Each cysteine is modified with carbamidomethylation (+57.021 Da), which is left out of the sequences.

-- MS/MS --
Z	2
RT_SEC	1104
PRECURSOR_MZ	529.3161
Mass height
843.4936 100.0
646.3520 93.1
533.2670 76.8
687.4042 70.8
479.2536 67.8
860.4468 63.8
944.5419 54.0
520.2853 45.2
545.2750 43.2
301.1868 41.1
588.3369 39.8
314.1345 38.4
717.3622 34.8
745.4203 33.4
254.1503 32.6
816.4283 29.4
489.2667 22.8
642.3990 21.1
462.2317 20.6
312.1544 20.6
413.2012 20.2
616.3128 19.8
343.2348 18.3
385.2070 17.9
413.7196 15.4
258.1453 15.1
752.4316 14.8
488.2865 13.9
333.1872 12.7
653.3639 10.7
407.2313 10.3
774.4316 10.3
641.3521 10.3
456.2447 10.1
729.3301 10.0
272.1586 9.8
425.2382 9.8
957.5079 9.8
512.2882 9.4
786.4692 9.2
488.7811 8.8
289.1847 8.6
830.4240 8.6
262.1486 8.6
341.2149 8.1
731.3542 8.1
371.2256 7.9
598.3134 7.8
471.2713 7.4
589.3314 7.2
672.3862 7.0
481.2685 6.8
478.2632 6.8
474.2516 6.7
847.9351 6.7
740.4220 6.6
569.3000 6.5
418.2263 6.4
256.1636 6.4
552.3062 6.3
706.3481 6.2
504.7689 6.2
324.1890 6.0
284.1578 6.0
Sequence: ITGVVVAEAAK
ID confidence: confident
Mods: none
Theoretical neutral mass: 1056.6179 Da
Cleavages seen: 8 of 10
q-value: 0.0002
From protein: Lipoprotein (MXAN_3896, Q1D5J7)
Annotated peaks:
| m/z | ion |
|---|---|
| 254.1503 | b3-18 |
| 256.1636 | int(GVV) |
| 258.1453 | int(TGV) |
| 272.1586 | b3 |
| 289.1847 | y3 |
| 343.2348 | a4 |
| 371.2256 | b4 |
| 418.2263 | y4 |
| 489.2667 | y5 |
| 588.3369 | y6 |
| 687.4042 | y7 |
| 786.4692 | y8 |
| 843.4936 | y9 |
| 944.5419 | y10 |
Probably mixed in: QLVTAPM(ox)PGK, 2+, precursor 529.29. Ions: y3 301.1868, b3 341.2149, y5 545.2750, y6 616.3128, y7 717.3622, y8 816.4283

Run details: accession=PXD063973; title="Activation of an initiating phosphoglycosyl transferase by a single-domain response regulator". The sample is from Myxococcus xanthus DK 1622. Conditions of this sample: strain: DK1622 background; material: cells. Proteolysis was carried out with trypsin. Recorded with HCD fragmentation (instrument: Orbitrap Exploris 480).